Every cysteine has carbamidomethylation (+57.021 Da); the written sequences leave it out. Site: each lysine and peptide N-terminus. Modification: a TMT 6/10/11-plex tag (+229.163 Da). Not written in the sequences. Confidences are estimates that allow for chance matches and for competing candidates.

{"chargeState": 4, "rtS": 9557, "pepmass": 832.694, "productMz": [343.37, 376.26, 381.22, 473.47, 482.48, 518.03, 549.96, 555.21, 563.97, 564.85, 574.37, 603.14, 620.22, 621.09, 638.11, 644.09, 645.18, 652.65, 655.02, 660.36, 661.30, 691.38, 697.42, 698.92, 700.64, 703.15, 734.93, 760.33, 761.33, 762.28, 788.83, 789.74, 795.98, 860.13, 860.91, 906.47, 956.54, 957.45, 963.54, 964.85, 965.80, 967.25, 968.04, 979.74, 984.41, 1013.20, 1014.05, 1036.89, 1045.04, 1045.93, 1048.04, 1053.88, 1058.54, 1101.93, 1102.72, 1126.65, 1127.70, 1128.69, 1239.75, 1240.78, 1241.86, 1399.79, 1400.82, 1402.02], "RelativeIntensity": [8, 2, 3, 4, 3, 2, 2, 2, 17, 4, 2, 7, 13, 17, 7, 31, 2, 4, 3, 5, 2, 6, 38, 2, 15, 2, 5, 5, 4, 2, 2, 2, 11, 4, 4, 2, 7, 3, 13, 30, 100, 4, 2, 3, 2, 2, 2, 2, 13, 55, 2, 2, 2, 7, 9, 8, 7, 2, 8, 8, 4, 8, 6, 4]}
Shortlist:
- LPGYTSDYLCPIEANTVGLNFLHFK: confident
Elemental formula: C149[13C]8H237N33[15N]2O42S
Intensity explained: 40%
Bonds covered: 9 of 24
Protein: GMP phosphodiesterase delta subunit domain-containing protein (PAPYR_3883, A0ABQ8UPE2)
Protein positions: 45-69
Precursor neutral mass: 3326.747 Da
Order taken from the database: P2-D7, P11-I12, E13-T16, G18-F24
Annotated peaks:
b1	343.37
y1	376.26
b8²⁺	563.97
y8²⁺	603.14
y15³⁺	644.09
y9²⁺	652.65
y16³⁺	697.42
b10²⁺	700.64
y13²⁺	860.13
b7	963.54
y15²⁺	964.85
b16²⁺	1013.20
y16²⁺	1045.04
y17²⁺	1101.93
b8	1126.65
b9	1239.75
b10	1399.79
b10+i	1400.82

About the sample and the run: Source species: Paratrimastix pyriformis. Experimental condition: material: cells; tmt channels: differential centrifugation subcellular fractions (LOPIT). The proteins had been digested by trypsin. Instrument: Orbitrap Fusion; fragmentation: CID. Fragment m/z values are accurate only to about 0.5.